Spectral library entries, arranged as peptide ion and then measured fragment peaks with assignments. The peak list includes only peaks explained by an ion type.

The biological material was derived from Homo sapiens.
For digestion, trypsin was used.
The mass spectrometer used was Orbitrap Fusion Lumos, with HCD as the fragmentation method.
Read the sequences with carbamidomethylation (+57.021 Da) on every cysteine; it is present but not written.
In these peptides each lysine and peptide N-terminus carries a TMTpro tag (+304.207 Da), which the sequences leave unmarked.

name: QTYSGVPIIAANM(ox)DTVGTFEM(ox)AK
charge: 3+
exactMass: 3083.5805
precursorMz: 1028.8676
x: [183.149, 211.144, 324.228, 395.265, 433.273, 451.320, 522.357, 534.321, 605.395, 669.392, 697.384, 734.437, 784.416, 798.435, 841.438, 881.505, 912.511, 940.506, 945.504, 982.554, 1037.558, 1039.574, 1046.552, 1085.562, 1103.572, 1138.642, 1150.642, 1202.640, 1263.727, 1334.764, 1405.802, 1418.716]
i: [10, 9, 6, 5, 7, 16, 14, 4, 9, 11, 8, 7, 5, 10, 29, 8, 15, 100, 9, 4, 4, 20, 6, 3, 27, 4, 21, 4, 14, 9, 6, 3]
ann: ["internal PI-CO", "internal PI", "internal PII", "internal PIIA", "b1", "y1", "y2", "b2", "y3-CH4SO", "y3", "b3", "y4-CH4SO", "b4", "y4", "b5", "y5-CH4SO", "a6", "b6", "y5", "y6-CH4SO", "b7", "y7-CH4SO", "y6", "y7-H2O", "y7", "y8-CH4SO", "b8", "y8", "b9", "b10", "b11", "y10"]
Certainty: 99%